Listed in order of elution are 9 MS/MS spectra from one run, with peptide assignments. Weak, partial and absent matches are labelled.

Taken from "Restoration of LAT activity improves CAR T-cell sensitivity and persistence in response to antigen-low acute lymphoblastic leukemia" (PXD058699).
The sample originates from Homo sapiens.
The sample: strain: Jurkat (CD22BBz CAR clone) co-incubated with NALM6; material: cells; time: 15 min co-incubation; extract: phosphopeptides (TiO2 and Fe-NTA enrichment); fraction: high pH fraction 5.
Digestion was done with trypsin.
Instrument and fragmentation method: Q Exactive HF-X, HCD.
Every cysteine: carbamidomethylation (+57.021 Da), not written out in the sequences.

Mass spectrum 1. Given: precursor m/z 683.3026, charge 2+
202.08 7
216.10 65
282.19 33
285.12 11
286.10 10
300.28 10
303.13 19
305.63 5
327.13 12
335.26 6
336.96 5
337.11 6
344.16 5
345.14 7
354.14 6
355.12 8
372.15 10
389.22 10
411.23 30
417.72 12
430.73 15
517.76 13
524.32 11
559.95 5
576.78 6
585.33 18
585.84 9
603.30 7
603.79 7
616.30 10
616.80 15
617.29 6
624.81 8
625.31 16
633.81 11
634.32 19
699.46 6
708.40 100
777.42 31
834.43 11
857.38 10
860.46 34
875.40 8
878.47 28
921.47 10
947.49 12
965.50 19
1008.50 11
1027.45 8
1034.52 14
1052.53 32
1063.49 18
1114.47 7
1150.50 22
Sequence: TNSSTS[Phospho]PSLETR[Label:13C(6)]
How sure: high
Fragment annotation: int NS = 202.08, b2+ = 216.10, y2+ = 282.19, b3-H2O+ = 285.12, b3-NH3+ = 286.10, b3+ = 303.13, b4-H2O+ = 372.15, y7-H3PO4++ = 389.22, y3+ = 411.23, y4+ = 524.32, y6+ = 708.40, y7-H3PO4+ = 777.42, y7+ = 875.40, y8-H3PO4+ = 878.47, y9-H3PO4+ = 965.50, y10-H3PO4+ = 1052.53, y10+ = 1150.50

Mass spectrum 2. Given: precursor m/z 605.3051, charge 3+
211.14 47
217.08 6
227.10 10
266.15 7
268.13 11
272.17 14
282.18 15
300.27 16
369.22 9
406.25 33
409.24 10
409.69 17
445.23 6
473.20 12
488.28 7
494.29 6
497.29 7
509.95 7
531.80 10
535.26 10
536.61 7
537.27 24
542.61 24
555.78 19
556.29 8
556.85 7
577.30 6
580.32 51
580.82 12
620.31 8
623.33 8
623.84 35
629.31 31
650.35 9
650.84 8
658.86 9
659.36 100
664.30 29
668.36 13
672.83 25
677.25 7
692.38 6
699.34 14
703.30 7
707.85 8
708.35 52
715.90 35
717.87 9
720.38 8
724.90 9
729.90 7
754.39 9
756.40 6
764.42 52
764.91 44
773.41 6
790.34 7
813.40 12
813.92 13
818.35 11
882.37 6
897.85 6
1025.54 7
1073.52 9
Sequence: STPLASPSPSPGR[Label:13C(6)]S[Phospho]PQR[Label:13C(6)]
How sure: fairly high
Competing matches: STPLASPSPS[Phospho]PGR[Label:13C(6)]SPQR[Label:13C(6)] (very low)
These differ only in where the modification sits.
Fragment annotation, taking the likeliest candidate: int PL = 211.14, b3-H2O+ = 268.13, int PLA = 282.18, y3+ = 406.25, y7++ = 445.23, y9-H3PO4++ = 488.28, y10-H3PO4++ = 531.80, y9++ = 537.27, y15+++ = 542.61, y11-H3PO4++ = 580.32, y11-H2O++ = 620.31, y12-H3PO4++ = 623.84, y11++ = 629.31, y13-H3PO4++ = 659.36, y12++ = 672.83, y13-H2O++ = 699.34, y13++ = 708.35, y14-H3PO4++ = 715.90, y15-H3PO4++ = 764.42, y15++ = 813.40, y9+ = 1073.52

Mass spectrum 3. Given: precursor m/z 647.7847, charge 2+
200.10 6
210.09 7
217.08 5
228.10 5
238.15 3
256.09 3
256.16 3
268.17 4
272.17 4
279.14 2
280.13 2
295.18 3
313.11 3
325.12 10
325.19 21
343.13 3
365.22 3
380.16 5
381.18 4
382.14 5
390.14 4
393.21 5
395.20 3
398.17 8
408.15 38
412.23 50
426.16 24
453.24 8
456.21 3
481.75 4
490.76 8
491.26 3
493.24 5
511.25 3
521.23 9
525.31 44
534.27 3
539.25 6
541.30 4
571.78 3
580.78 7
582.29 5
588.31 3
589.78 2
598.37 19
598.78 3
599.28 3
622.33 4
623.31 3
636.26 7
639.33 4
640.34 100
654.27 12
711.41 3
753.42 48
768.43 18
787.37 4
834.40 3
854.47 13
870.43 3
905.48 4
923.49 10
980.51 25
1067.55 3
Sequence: ESGS[Phospho]TLDLSGSR[Label:13C(6)]
How sure: high
Fragment annotation: b2+ = 217.08, b3-H2O+ = 256.09, y2+ = 268.17, y3+ = 325.19, b4-H3PO4+ = 343.13, int S[Phospho]TL = 382.14, y4-NH3+ = 395.20, y4+ = 412.23, y10-H3PO4++ = 490.76, y5+ = 525.31, y11-H3PO4++ = 534.27, y6-H2O+ = 622.33, y6-NH3+ = 623.31, y6+ = 640.34, y7+ = 753.42, y8+ = 854.47, y9-H3PO4+ = 923.49, y10-H3PO4+ = 980.51, y11-H3PO4+ = 1067.55

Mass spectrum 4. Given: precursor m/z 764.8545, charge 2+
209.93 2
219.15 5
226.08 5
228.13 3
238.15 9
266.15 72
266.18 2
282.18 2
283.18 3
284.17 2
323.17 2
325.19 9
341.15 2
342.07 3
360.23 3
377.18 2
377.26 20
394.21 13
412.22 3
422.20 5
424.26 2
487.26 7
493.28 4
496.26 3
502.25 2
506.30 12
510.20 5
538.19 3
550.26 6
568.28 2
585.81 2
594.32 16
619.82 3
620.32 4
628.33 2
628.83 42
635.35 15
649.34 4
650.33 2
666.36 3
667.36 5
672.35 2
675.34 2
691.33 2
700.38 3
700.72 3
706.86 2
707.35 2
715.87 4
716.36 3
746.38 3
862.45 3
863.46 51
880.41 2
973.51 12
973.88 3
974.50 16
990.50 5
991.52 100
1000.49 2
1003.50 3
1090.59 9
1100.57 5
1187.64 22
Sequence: SSS[Phospho]PVQVEEEPVR[Label:13C(6)]
How sure: fairly high
Fragment annotation: int VQ = 228.13, int PVQ = 325.19, b4-H3PO4+ = 341.15, b3+ = 342.07, y3-NH3+ = 360.23, y3+ = 377.26, int PVQV = 424.26, y8-H2O++ = 487.26, y8++ = 496.26, y4+ = 506.30, a5+ = 510.20, b5+ = 538.19, b6-H3PO4+ = 568.28, y10-NH3++ = 585.81, y10++ = 594.32, y11-H3PO4++ = 628.83, y5+ = 635.35, y12-H3PO4++ = 672.35, precursor-H3PO4++ = 715.87, y6-H2O+ = 746.38, y7+ = 863.46, y8-H2O+ = 973.51, y8-NH3+ = 974.50, y8+ = 991.52, y9+ = 1090.59, y10+ = 1187.64

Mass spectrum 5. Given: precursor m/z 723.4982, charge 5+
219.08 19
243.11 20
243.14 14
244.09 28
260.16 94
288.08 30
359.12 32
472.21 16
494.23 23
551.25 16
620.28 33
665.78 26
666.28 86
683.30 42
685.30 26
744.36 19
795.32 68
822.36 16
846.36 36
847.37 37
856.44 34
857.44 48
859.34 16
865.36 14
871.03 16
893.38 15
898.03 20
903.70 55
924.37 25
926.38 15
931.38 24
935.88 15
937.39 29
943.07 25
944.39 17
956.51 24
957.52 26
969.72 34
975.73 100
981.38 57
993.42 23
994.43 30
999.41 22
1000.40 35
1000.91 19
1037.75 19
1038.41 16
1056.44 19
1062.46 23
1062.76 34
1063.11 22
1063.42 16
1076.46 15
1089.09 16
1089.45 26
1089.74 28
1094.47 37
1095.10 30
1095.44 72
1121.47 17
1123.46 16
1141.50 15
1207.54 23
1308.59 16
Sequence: TR[Label:13C(6)]DDGDEEGLLTHS[Phospho]EEELEHSQDTDADDGALQ
How sure: fairly high
Competing matches: TR[Label:13C(6)]DDGDEEGLLT[Phospho]HSEEELEHSQDTDADDGALQ (very low)
These differ only in where the modification sits.
Fragment annotation, taking the likeliest candidate: y2-NH3+ = 243.14, int QD = 244.09, y2+ = 260.16, int DDG = 288.08, int ADDG = 359.12, b4+ = 494.23, b5+ = 551.25, b6+ = 666.28, b7+ = 795.32, b15-H3PO4++ = 822.36, b22+++ = 865.36, b23+++ = 903.70, b8+ = 924.37, b16++ = 935.88, b24+++ = 937.39, b25+++ = 975.73, b9+ = 981.38, b26+++ = 999.41, b17++ = 1000.40, b27+++ = 1037.75, b10-H2O+ = 1076.46, b10+ = 1094.47, b29+++ = 1095.10, b29+++ M+1 = 1095.44, b19++ = 1121.47

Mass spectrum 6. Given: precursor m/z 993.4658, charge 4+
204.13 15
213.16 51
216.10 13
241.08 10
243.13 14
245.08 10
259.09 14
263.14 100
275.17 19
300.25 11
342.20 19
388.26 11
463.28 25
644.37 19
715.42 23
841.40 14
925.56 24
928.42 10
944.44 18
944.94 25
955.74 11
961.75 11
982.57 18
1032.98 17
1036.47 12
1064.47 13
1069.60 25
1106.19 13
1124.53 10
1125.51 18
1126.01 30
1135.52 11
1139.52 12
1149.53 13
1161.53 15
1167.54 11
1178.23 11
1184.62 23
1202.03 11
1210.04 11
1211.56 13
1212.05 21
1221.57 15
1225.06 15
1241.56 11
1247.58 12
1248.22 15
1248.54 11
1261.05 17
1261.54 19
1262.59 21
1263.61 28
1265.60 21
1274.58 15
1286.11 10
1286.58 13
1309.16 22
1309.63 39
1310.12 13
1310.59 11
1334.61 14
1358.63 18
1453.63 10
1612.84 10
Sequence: VLEESSIENQDVS[Phospho]QERPHSN[Deamidated]GELQDSGPLAQQLAGK
How sure: low
Competing matches: VLEESS[Phospho]IENQDVSQERPHSNGELQDSGPLAQQLAGK picked at isotope +1 (very low); VLEESSIENQDVSQERPHS[Phospho]NGELQDSGPLAQQLAGK picked at isotope +1 (very low); VLEESSIENQDVS[Phospho]QERPHSNGELQDSGPLAQQLAGK picked at isotope +1 (very low)
Fragment annotation, taking the likeliest candidate: y2+ = 204.13, b2+ = 213.16, y3+ = 275.17, b3+ = 342.20, y4+ = 388.26, y9++ = 463.28, y6+ = 644.37, y7+ = 715.42, y9+ = 925.56, y10+ = 982.57, y11+ = 1069.60, y32+++ = 1167.54, y12+ = 1184.62, y24-H3PO4++ = 1265.60

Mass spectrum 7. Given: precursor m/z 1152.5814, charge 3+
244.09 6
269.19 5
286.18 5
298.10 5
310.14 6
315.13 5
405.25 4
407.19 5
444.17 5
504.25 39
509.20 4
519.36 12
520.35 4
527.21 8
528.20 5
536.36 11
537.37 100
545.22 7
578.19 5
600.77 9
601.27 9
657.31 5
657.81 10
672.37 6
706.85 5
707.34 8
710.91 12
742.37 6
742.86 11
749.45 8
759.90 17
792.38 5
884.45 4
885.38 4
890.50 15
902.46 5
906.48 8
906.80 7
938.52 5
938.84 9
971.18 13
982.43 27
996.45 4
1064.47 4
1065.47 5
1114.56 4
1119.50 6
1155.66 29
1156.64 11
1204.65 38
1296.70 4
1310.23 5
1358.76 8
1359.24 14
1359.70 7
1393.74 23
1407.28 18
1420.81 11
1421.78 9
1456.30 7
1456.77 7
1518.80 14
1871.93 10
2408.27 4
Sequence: QDAETPPPPDPPAPETLLAPPPLPST[Phospho]PDPPR[Label:13C(6)]R[Label:13C(6)]
How sure: medium
Competing matches: QDAETPPPPDPPAPETLLAPPPLPS[Phospho]TPDPPR[Label:13C(6)]R[Label:13C(6)] (very low)
These differ only in where the modification sits.
Fragment annotation, taking the likeliest candidate: b2+ = 244.09, y4++ = 269.19, b3-NH3+ = 298.10, int PPD = 310.14, b3+ = 315.13, int PPPL = 405.25, int PPPD = 407.19, b4+ = 444.17, int PPPPD = 504.25, y4-H2O+ = 519.36, y4-NH3+ = 520.35, b5-H2O+ = 527.21, b5-NH3+ = 528.20, y4+ = 537.37, b5+ = 545.22, int PST[Phospho]PD = 578.19, y13-H3PO4++ = 710.91, y6+ = 749.45, y13++ = 759.90, y9+ = 1114.56, y22-H3PO4++ = 1155.66, y22++ = 1204.65, y25-H3PO4++ = 1310.23, y26-H3PO4++ = 1358.76, y27-H3PO4++ = 1407.28, y13-H3PO4+ = 1420.81, y13+ = 1518.80, y22+ = 2408.27

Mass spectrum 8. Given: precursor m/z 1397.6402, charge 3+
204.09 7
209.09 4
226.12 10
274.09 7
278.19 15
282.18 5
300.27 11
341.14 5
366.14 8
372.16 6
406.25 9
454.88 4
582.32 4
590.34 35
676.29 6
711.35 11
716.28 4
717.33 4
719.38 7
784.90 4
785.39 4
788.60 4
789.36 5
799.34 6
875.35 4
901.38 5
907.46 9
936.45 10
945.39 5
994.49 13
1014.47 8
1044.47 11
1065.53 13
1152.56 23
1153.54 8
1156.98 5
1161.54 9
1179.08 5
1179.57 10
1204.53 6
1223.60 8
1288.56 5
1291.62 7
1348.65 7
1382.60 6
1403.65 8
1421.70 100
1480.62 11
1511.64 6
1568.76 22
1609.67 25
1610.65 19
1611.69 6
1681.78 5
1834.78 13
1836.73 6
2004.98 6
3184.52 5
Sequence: VPPSS[Phospho]PATQVCFEEPQPSTSTSDLFPTASASSTEPSPAGR[Label:13C(6)]
How sure: medium
Competing matches: VPPS[Phospho]SPATQVCFEEPQPSTSTSDLFPTASASSTEPSPAGR[Label:13C(6)] (very low)
These differ only in where the modification sits.
Fragment annotation, taking the likeliest candidate: int PQ = 226.12, y4+ = 406.25, y6+ = 590.34, y15++ = 711.35, y7+ = 719.38, b8-H2O+ = 799.34, y9+ = 907.46, y10+ = 994.49, b10+ = 1044.47, y11+ = 1065.53, y12+ = 1152.56, y24++ = 1179.08, y24++ M+1 = 1179.57, y13+ = 1223.60, y26++ = 1291.62, y15+ = 1421.70, b13+ = 1480.62, y16+ = 1568.76, b14+ = 1609.67, b16+ = 1834.78

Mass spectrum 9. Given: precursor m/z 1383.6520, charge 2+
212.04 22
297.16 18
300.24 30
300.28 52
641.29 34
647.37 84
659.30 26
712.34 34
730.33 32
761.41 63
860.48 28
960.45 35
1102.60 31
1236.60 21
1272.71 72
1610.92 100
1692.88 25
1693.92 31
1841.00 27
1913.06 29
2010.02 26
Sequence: SS[Phospho]GTASSVAFT[Phospho]PLQGLEIVNPQAAEK[Label:2H(4)]
How sure: very low
Competing matches: S[Phospho]SGTASSVAFT[Phospho]PLQGLEIVNPQAAEK[Label:2H(4)] (very low); SSGTAS[Phospho]SVAFT[Phospho]PLQGLEIVNPQAAEK[Label:2H(4)] (very low); SSGTASS[Phospho]VAFT[Phospho]PLQGLEIVNPQAAEK[Label:2H(4)] (very low)
These differ only in where the modification sits.
Fragment annotation, taking the likeliest candidate: int PQA = 297.16, y6+ = 647.37, b8-H3PO4+ = 659.30, b9-H3PO4+ = 730.33, y7+ = 761.41, y8+ = 860.48, y10+ = 1102.60, y12+ = 1272.71, y15+ = 1610.92, y16-H3PO4+ = 1693.92, y17-H3PO4+ = 1841.00, y18+ = 2010.02